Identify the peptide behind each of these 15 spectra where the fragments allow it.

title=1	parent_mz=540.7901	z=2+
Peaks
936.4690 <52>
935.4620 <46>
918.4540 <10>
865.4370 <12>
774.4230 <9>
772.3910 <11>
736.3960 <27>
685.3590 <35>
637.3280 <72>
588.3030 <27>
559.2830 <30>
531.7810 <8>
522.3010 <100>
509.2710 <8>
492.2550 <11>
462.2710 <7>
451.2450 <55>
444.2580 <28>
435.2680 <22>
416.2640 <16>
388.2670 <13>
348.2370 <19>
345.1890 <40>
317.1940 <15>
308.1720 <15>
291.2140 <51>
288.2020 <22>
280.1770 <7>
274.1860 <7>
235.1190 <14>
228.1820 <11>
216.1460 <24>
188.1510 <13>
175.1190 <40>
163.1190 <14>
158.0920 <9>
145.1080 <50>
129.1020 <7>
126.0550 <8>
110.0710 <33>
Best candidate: [iTRAQ4plex]-AEVN[Deamidated]SSGK[iTRAQ4plex] (99%)
Precursor error: -4.2 ppm; Backbone bonds with an ion: 7 of 7; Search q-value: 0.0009
Peak assignments: 291.2140 y1 +K[iTRAQ4plex], 348.2370 y2 +G, 435.2680 y3 +S, 522.3010 y4 +S, 637.3280 y5 +N[Deamidated], 736.3960 y6 +V, 865.4370 y7 +E, 216.1460 b1 +[iTRAQ4plex]-A, 345.1890 b2 +E, 444.2580 b3 +V, 559.2830 b4 +N[Deamidated], 274.1860 y1-NH3, 188.1510 a1, 317.1940 a2, 416.2640 a3, 145.1080 intact tag

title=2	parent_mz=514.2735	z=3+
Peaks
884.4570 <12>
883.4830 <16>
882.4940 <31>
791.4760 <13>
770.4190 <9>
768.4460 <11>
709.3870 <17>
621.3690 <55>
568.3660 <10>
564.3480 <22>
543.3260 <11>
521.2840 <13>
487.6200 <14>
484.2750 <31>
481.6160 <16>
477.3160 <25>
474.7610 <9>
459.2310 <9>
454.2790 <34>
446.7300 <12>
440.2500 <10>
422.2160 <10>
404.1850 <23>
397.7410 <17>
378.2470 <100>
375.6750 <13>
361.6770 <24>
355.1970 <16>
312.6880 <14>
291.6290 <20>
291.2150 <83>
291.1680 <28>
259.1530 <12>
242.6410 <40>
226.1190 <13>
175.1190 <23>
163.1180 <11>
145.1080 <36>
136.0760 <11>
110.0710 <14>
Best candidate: [iTRAQ4plex]-NRS[Phospho]PAGLGSVSK[iTRAQ4plex] (99%)
Precursor error: -1.8 ppm; Backbone bonds with an ion: 9 of 11; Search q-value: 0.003
Peak assignments: 291.2150 y1 +K[iTRAQ4plex], 378.2470 y2 +S, 477.3160 y3 +V, 564.3480 y4 +S, 621.3690 y5 +G, 791.4760 y7 +GL, 259.1530 b1 +[iTRAQ4plex]-N, 291.6290 b3^2 +RS[Phospho], 375.6750 b5^2 +PA, 404.1850 b6^2 +G, 484.2750 b3-H3PO4, 242.6410 b3-H3PO4^2, 291.1680 b4-H3PO4^2, 709.3870 b6-H3PO4, 355.1970 b6-H3PO4^2, 440.2500 b8-H3PO4^2, 481.6160 parent-H3PO4^3, 226.1190 int PAG, 145.1080 intact tag

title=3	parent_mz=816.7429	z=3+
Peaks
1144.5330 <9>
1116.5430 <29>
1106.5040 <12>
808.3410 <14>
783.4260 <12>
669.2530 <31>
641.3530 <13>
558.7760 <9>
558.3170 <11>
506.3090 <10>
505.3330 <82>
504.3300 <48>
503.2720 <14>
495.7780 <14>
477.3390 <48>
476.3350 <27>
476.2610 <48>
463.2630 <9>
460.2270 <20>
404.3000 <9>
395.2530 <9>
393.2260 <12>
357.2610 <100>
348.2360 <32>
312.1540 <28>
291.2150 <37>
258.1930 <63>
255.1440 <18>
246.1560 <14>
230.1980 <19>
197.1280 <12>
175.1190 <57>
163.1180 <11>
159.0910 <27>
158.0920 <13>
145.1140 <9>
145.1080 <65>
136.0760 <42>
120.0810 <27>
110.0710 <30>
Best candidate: [iTRAQ4plex]-HLYTLDGGDIINALC[Carbamidomethyl]FS[Formyl]PNR (35%)
Peak assignments: 175.1190 y1 +R, 808.3410 y6, 1106.5040 y9 +NAL, 395.2530 b2 +[iTRAQ4plex]-HL, 558.3170 b3 +Y, 1116.5430 b9, 558.7760 b9^2, 158.0920 y1-NH3, 641.3530 b4-H2O, 110.0710 immonium H, 120.0810 immonium F, 136.0760 immonium Y, 145.1080 intact tag

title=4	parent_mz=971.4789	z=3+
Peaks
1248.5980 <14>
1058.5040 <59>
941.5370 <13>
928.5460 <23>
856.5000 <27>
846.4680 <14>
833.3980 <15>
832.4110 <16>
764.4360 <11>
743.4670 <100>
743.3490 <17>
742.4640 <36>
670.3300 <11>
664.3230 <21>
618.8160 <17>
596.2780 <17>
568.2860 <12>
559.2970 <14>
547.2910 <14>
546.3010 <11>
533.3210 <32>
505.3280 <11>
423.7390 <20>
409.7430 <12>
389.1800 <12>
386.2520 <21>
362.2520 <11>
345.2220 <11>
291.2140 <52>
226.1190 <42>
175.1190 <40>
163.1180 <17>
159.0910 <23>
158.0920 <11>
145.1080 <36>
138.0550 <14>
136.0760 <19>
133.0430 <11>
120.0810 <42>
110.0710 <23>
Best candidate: [iTRAQ4plex]-YK[iTRAQ4plex]HEYTC[Carbamidomethyl]GIGWGIPQYSFFNR picked at isotope +1 (90%)
Backbone bonds with an ion: 6 of 20; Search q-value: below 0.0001
Peak assignments: 175.1190 y1 +R, 670.3300 y5, 833.3980 y6 +Y, 1058.5040 y8 +PQ, 846.4680 b4, 423.7390 b4^2, 664.3230 b8^2, 158.0920 y1-NH3, 389.1800 int PQY, 110.0710 immonium H, 120.0810 immonium F, 133.0430 immonium C(cam), 136.0760 immonium Y, 159.0910 immonium W, 145.1080 intact tag

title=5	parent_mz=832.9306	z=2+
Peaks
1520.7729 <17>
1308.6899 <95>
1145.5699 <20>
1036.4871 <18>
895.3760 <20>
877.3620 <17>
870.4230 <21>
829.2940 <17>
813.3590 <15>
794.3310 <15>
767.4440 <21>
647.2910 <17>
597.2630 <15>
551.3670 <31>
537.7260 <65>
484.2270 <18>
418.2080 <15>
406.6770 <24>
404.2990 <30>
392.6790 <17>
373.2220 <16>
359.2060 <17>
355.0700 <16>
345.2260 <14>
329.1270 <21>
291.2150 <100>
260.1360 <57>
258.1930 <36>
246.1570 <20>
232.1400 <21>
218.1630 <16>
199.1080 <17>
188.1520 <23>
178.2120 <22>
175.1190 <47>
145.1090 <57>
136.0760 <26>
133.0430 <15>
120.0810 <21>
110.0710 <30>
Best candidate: [iTRAQ4plex]-DLFS[Dehydrated]DGHSEFLK[iTRAQ4plex] (45%) or [iTRAQ4plex]-DLFSD[Dehydrated]GHSEFLK[iTRAQ4plex] (40%)
Peak assignments, taking the likeliest candidate: 291.2150 y1 +K[iTRAQ4plex], 404.2990 y2 +L, 551.3670 y3 +F, 767.4440 y5 +SE, 1145.5699 y9, 260.1360 b1 +[iTRAQ4plex]-D, 373.2220 b2 +L, 484.2270 b8-H2O^2, 232.1400 a1, 345.2260 a2, 110.0710 immonium H, 120.0810 immonium F, 145.1090 intact tag

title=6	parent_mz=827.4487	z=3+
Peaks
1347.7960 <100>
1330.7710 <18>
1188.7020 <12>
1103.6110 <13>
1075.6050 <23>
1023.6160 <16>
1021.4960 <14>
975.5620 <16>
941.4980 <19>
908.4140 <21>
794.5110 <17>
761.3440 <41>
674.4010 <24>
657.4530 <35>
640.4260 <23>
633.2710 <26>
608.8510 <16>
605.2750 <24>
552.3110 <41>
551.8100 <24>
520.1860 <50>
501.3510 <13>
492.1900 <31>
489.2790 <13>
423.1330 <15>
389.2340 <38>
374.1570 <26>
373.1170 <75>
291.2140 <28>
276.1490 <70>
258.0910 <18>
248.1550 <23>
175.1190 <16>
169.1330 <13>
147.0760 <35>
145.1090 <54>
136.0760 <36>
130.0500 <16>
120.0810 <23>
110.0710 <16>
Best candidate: [iTRAQ4plex]-MMALQTDIVDLQRSPMGRK[iTRAQ4plex] picked at isotope +2 (50%)
Peak assignments: 291.2140 y1 +K[iTRAQ4plex], 975.5620 y7, 1103.6110 y8 +Q, 552.3110 y8^2, 608.8510 y9^2 +L, 276.1490 b1 +[iTRAQ4plex]-M, 248.1550 a1, 145.1090 intact tag

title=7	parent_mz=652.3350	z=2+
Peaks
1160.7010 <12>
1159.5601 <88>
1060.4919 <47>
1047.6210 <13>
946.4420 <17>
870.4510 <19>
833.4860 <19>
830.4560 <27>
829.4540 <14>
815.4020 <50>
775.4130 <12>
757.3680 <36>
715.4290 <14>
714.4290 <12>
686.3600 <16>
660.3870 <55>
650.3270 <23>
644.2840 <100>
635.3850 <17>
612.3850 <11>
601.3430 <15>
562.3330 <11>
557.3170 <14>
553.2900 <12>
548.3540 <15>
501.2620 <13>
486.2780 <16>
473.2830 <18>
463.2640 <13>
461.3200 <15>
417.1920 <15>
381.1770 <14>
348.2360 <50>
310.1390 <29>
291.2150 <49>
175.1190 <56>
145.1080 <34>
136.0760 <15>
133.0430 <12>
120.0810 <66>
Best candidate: [iTRAQ4plex]-VN[Ammonia-loss]GMDILC[Carbamidomethyl]VR (60%)
Peak assignments: 175.1190 y1 +R, 660.3870 y5, 775.4130 y6 +D, 1060.4919 y9 +N[Ammonia-loss]GM, 644.2840 b5, 757.3680 b6 +I, 870.4510 b7 +L, 417.1920 y3-NH3, 946.4420 y8-NH3, 486.2780 int ILC[Carbamidomethyl]V, 133.0430 immonium C(cam), 145.1080 intact tag

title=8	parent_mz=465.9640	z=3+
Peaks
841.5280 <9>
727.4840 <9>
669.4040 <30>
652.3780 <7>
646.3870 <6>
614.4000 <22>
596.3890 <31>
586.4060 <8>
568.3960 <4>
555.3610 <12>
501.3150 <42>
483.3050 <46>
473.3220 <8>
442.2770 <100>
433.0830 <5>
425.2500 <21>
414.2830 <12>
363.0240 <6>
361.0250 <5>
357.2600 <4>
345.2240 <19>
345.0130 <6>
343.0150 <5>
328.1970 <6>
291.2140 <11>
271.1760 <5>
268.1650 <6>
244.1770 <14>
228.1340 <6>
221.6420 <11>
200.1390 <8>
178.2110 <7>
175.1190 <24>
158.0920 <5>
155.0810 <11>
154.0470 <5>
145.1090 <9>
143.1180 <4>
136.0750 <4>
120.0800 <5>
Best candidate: [iTRAQ4plex]-VLGSLLNLPGIR (99%)
Precursor error: -2.1 ppm; Backbone bonds with an ion: 10 of 11; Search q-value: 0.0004
Peak assignments: 175.1190 y1 +R, 345.2240 y3 +GI, 442.2770 y4 +P, 221.6420 y4^2, 555.3610 y5 +L, 669.4040 y6 +N, 244.1770 b1 +[iTRAQ4plex]-V, 357.2600 b2 +L, 414.2830 b3 +G, 501.3150 b4 +S, 614.4000 b5 +L, 727.4840 b6 +L, 841.5280 b7 +N, 158.0920 y1-NH3, 271.1760 y2-NH3, 328.1970 y3-NH3, 425.2500 y4-NH3, 652.3780 y6-NH3, 483.3050 b4-H2O, 596.3890 b5-H2O, 473.3220 a4, 586.4060 a5, 155.0810 int PG, 200.1390 int LN-CO, 228.1340 int LN, 268.1650 int LPG, 145.1090 intact tag

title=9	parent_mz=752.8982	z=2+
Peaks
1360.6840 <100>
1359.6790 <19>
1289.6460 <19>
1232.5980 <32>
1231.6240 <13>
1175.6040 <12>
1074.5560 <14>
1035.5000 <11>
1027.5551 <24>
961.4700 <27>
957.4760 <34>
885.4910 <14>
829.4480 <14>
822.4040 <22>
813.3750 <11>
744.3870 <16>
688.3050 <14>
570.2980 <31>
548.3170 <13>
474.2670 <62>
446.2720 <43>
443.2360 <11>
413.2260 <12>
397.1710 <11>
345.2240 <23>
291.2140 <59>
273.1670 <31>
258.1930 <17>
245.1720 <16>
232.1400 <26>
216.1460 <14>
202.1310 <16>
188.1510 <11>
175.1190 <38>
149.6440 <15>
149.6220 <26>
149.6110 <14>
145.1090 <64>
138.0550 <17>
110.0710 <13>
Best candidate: [iTRAQ4plex]-GAPVNVSSSDLTGR picked at isotope +1 (99%)
Backbone bonds with an ion: 7 of 13; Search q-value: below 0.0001
Peak assignments: 175.1190 y1 +R, 232.1400 y2 +G, 446.2720 y4 +LT, 822.4040 y8, 1035.5000 y10 +NV, 1231.6240 y12 +PV, 202.1310 b1 +[iTRAQ4plex]-G, 273.1670 b2 +A, 245.1720 a2, 145.1090 intact tag

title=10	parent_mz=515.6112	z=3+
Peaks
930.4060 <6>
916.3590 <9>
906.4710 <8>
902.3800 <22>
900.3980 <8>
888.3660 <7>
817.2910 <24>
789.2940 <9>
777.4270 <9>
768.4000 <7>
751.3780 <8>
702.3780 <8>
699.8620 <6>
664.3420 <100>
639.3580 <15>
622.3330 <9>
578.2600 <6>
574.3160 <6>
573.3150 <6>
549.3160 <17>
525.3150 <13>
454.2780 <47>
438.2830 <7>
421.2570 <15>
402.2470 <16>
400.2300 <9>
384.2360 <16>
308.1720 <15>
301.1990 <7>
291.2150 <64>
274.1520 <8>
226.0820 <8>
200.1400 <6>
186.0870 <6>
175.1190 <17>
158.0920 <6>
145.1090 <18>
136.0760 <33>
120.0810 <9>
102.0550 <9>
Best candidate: [iTRAQ4plex]-YLQDIENAYK[iTRAQ4plex] (99%)
Precursor error: -0.5 ppm; Backbone bonds with an ion: 9 of 9; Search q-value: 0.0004
Peak assignments: 291.2150 y1 +K[iTRAQ4plex], 454.2780 y2 +Y, 525.3150 y3 +A, 639.3580 y4 +N, 768.4000 y5 +E, 308.1720 b1 +[iTRAQ4plex]-Y, 421.2570 b2 +L, 549.3160 b3 +Q, 664.3420 b4 +D, 777.4270 b5 +I, 906.4710 b6 +E, 622.3330 y4-NH3, 751.3780 y5-NH3, 158.0920 int NA-CO, 186.0870 int NA, 102.0550 immonium E, 136.0760 immonium Y, 145.1090 intact tag

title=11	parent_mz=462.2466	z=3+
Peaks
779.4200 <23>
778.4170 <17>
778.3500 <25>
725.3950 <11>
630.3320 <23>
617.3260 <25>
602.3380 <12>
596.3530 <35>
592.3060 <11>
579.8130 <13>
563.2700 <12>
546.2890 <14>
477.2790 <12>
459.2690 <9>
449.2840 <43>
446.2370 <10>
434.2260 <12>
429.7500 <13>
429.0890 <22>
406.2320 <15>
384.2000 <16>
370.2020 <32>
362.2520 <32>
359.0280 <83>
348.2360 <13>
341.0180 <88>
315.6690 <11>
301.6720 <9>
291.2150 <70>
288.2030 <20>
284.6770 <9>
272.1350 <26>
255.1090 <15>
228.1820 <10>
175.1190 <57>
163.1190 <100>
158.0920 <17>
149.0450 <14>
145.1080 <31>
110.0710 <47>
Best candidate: [iTRAQ4plex]-RAEEHAEELR picked at isotope +1 (90%)
Backbone bonds with an ion: 5 of 9; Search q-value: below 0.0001
Peak assignments: 175.1190 y1 +R, 288.2030 y2 +L, 546.2890 y4 +EE, 617.3260 y5 +A, 630.3320 b4, 315.6690 b4^2, 384.2000 b5^2 +H, 158.0920 y1-NH3, 602.3380 a4, 110.0710 immonium H, 145.1080 intact tag

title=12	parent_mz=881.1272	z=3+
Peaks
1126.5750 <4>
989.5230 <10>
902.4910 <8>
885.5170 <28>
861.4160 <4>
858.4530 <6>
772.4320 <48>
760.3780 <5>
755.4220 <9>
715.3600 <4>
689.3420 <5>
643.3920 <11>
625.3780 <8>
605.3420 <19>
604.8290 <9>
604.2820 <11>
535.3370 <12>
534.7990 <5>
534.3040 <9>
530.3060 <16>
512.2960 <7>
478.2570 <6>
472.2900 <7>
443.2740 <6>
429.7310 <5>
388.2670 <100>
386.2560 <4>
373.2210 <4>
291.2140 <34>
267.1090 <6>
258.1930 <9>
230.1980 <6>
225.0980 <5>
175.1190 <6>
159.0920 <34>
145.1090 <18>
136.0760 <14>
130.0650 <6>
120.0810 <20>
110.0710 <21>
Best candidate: [iTRAQ4plex]-LAGGSLELWAGSVEHSFGYFPK[iTRAQ4plex] picked at isotope +1 (99%)
Backbone bonds with an ion: 14 of 21; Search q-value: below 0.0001
Peak assignments: 291.2140 y1 +K[iTRAQ4plex], 388.2670 y2 +P, 535.3370 y3 +F, 755.4220 y5 +GY, 902.4910 y6 +F, 989.5230 y7 +S, 1126.5750 y8 +H, 258.1930 b1 +[iTRAQ4plex]-L, 386.2560 b3 +AG, 443.2740 b4 +G, 530.3060 b5 +S, 643.3920 b6 +L, 772.4320 b7 +E, 885.5170 b8 +L, 512.2960 b5-H2O, 625.3780 b6-H2O, 230.1980 a1, 225.0980 int HS, 267.1090 int EH, 110.0710 immonium H, 120.0810 immonium F, 136.0760 immonium Y, 159.0920 immonium W, 145.1090 intact tag

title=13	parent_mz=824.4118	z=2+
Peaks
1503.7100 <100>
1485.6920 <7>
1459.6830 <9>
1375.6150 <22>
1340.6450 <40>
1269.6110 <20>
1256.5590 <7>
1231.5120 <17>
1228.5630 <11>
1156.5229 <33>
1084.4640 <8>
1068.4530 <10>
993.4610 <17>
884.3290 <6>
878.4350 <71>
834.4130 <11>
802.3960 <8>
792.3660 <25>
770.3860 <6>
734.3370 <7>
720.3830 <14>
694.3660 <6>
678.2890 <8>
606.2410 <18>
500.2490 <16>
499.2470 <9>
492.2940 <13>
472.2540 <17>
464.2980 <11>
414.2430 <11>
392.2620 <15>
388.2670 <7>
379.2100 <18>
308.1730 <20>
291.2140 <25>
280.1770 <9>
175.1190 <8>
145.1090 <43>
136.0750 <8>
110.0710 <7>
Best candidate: [iTRAQ4plex]-YALYDATYETK[iTRAQ4plex], carrying a sodium ion in place of a proton (+21.982 Da) at an undetermined site (90%)
Peak assignments: 291.2140 y1 +K[iTRAQ4plex], 392.2620 y2 +T, 878.4350 y6, 993.4610 y7 +D, 1156.5229 y8 +Y, 1269.6110 y9 +L, 1340.6450 y10 +A, 308.1730 b1 +[iTRAQ4plex]-Y, 379.2100 b2 +A, 492.2940 b3 +L, 770.3860 b5 +YD, 1256.5590 b9, 280.1770 a1, 464.2980 a3, 1228.5630 a9, 136.0750 immonium Y, 145.1090 intact tag

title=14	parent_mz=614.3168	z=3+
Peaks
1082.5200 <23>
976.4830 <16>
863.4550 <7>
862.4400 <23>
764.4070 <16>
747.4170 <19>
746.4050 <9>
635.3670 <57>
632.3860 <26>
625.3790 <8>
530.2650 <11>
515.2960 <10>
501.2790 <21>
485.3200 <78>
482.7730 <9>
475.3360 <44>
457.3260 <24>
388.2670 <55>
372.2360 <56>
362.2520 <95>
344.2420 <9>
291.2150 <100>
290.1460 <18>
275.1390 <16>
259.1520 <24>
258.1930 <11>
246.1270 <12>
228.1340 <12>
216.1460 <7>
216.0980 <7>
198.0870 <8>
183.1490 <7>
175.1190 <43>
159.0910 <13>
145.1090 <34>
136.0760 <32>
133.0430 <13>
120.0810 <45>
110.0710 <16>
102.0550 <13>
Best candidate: [iTRAQ4plex]-NLLFN[Deamidated]DNTEC[Carbamidomethyl]LAK[iTRAQ4plex] (99%)
Precursor error: +0.3 ppm; Backbone bonds with an ion: 12 of 12; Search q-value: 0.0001
Peak assignments: 291.2150 y1 +K[iTRAQ4plex], 362.2520 y2 +A, 475.3360 y3 +L, 635.3670 y4 +C[Carbamidomethyl], 764.4070 y5 +E, 259.1520 b1 +[iTRAQ4plex]-N, 372.2360 b2 +L, 485.3200 b3 +L, 632.3860 b4 +F, 747.4170 b5 +N[Deamidated], 862.4400 b6 +D, 976.4830 b7 +N, 746.4050 y5-H2O, 344.2420 a2, 457.3260 a3, 198.0870 int NT-H2O, 216.0980 int NT, 102.0550 immonium E, 120.0810 immonium F, 133.0430 immonium C(cam), 145.1090 intact tag

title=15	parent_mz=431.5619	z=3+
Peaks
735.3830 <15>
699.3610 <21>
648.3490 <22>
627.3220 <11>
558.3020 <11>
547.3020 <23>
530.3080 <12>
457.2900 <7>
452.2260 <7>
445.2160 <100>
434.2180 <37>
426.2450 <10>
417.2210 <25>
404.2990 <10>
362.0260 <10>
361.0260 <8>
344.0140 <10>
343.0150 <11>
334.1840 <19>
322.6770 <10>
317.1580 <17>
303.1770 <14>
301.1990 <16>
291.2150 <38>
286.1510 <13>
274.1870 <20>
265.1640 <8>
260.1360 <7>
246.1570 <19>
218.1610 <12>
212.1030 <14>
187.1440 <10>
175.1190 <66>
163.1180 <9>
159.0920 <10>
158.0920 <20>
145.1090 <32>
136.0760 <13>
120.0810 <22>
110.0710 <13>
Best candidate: [iTRAQ4plex]-N[Deamidated]GQISTLMQR (99%)
Precursor error: -2.9 ppm; Backbone bonds with an ion: 9 of 9; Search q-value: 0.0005
Peak assignments: 175.1190 y1 +R, 303.1770 y2 +Q, 434.2180 y3 +M, 547.3020 y4 +L, 648.3490 y5 +T, 735.3830 y6 +S, 260.1360 b1 +[iTRAQ4plex]-N[Deamidated], 317.1580 b2 +G, 445.2160 b3 +Q, 558.3020 b4 +I, 158.0920 y1-NH3, 286.1510 y2-NH3, 627.3220 b5-H2O, 417.2210 a3, 530.3080 a4, 145.1090 intact tag

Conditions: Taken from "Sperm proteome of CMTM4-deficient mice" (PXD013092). Sample origin: Mus musculus. Cmtm4 knockout mice made by CRISPR-Cas9 show male infertility. Sperm proteins from pooled knockout and wild-type mice were compared by iTRAQ-labelled quantitative proteomics. Sample details: material: sperm; itraq mix: Cmtm4 knockout and wild type. The digestion used trypsin. The data come from Q Exactive.